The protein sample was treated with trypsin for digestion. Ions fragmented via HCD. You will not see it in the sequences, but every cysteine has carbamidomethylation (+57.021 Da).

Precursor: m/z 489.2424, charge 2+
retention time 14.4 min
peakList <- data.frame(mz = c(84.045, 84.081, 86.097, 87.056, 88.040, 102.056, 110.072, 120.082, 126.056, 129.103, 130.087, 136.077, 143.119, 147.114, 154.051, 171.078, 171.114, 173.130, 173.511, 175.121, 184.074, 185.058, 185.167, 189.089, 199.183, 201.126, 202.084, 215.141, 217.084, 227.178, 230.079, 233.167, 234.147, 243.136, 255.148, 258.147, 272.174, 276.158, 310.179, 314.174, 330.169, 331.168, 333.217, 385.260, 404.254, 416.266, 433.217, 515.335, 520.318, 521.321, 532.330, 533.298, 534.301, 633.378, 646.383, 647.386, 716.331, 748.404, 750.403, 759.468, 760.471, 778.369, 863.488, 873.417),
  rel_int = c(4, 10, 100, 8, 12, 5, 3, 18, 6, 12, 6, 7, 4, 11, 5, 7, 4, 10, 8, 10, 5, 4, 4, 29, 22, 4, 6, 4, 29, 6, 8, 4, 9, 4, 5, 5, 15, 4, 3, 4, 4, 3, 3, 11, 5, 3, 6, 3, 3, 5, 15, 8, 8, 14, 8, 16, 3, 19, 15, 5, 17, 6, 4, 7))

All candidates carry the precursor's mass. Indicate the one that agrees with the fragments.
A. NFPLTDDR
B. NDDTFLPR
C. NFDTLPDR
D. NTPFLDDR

B, that is, NDDTFLPR.

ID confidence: 99%
Annotated peaks: {"immonium L/I": 86.097, "a1": 87.056, "immonium D": 88.040, "immonium F": 120.082, "y1": 175.121, "a2": 202.084, "b2": 230.079, "y2-17": 255.148, "y2": 272.174, "y3": 385.260, "y4": 532.330, "y5": 633.378, "y6": 748.404}